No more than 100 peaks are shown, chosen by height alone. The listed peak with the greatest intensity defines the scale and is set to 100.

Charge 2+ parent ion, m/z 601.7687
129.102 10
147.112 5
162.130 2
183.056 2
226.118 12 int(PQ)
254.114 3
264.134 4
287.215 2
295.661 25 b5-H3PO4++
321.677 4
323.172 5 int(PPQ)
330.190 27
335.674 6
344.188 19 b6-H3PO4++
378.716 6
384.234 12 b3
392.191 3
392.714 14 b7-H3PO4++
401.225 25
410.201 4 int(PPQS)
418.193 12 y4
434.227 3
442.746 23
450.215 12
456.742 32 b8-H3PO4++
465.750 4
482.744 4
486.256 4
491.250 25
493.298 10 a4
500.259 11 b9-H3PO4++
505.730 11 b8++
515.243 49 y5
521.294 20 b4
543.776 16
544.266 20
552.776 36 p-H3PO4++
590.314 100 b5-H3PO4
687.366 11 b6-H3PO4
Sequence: RLNHS[+79.9663]PPQSS
Reliability: confident, 99%
Chemical formula: C46H76N17O19P
Calculated mass: 1201.5241 Da
Share of listed intensity explained: 64%
Cleavages seen: 5 of 9
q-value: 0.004
From protein: RNA-binding protein 26 (RBM26, Q5T8P6)
Species: Homo sapiens
Neutral mass: 1201.523 Da
Peptide ends: one end was not made by the enzyme
Residues the ladder does not order: R1-N3, P7-Q8

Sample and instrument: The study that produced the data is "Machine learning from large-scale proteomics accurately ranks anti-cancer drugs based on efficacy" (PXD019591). Sample from Homo sapiens. Conditions of this sample: material: cancer cell line. Peptides were generated by digestion with trypsin. Recorded on Q Exactive Plus.